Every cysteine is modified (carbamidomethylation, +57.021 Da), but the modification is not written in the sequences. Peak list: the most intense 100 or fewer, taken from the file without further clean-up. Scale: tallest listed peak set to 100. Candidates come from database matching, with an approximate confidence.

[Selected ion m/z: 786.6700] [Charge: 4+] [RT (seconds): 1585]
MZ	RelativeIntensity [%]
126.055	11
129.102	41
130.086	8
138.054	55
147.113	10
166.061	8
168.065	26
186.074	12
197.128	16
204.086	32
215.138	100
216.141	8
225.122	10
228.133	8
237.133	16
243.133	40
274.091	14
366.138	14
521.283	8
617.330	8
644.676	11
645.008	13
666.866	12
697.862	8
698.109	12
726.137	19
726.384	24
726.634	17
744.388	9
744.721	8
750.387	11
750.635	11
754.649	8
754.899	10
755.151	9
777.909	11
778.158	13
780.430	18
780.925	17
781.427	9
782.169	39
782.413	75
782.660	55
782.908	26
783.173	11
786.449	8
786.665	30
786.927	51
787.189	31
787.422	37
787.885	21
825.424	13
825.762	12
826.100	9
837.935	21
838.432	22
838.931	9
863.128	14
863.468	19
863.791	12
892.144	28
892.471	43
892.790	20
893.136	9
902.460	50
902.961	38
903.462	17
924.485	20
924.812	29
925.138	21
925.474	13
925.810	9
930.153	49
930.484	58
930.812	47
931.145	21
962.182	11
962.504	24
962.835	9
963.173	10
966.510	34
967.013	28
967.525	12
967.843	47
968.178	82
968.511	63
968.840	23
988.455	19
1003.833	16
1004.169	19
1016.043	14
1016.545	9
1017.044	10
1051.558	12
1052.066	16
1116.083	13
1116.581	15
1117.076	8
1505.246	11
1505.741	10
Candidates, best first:
  EILNSLDKEAVKEDNLVHWERPQRPK [0.99]
Monoisotopic mass: 3142.6523 Da | Matched intensity: 67% | Source protein: Pregnancy zone protein (PZP, P20742) | Organism: Homo sapiens | Measured neutral mass: 3142.651 Da
Matched peaks: 129.102 y1-H2O; 130.086 y1-NH3; 147.113 y1; 215.138 a2; 216.141 a2 13C; 225.122 b2-H2O; 228.133 LN internal; 237.133 VH internal; 243.133 b2; 617.330 y9²⁺; 644.676 y15³⁺; 645.008 y15³⁺ 13C; 666.866 y10²⁺; 697.862 y23⁴⁺; 698.109 y23⁴⁺ 13C; 726.137 y24⁴⁺; 726.384 b13-H2O²⁺; 744.388 y18³⁺; 744.721 y18³⁺ 13C; 780.430 y12²⁺; 780.925 y12²⁺ 13C; 781.427 y12²⁺ 13C2; 782.169 prec-H2O⁴⁺; 782.413 prec-NH3⁴⁺; 782.660 prec-NH3⁴⁺ 13C; 782.908 prec-NH3⁴⁺ 13C2; 786.665 prec⁴⁺; 825.424 y20³⁺; 825.762 y20³⁺ 13C; 826.100 y20³⁺ 13C2; 837.935 y13²⁺; 838.432 y13²⁺ 13C; 838.931 y13²⁺ 13C2; 863.128 y21³⁺; 863.468 y21³⁺ 13C; 892.144 y22³⁺; 892.471 y22³⁺ 13C; 902.460 y14²⁺; 902.961 y14²⁺ 13C; 903.462 y14²⁺ 13C2; 930.153 y23³⁺; 930.484 y23³⁺ 13C; 930.812 y23³⁺ 13C2; 931.145 y23³⁺ 13C3; 966.510 y15²⁺; 967.013 y15²⁺ 13C; 967.843 y24³⁺; 968.178 y24³⁺ 13C; 968.511 y24³⁺ 13C2; 968.840 y24³⁺ 13C3; 1016.043 y16²⁺; 1016.545 y16²⁺ 13C; 1017.044 y16²⁺ 13C2; 1051.558 y17²⁺; 1052.066 y17²⁺ 13C; 1116.083 y18²⁺; 1116.581 y18²⁺ 13C; 1117.076 y18²⁺ 13C2

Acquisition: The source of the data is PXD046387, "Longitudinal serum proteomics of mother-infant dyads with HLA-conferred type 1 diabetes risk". The sample is from Homo sapiens. The sample: material: serum; clinical group: HLA-conferred type 1 diabetes risk; time: time of delivery. The enzyme used for digestion was trypsin. The mass spectrometer used was Q Exactive HF, with HCD as the fragmentation method.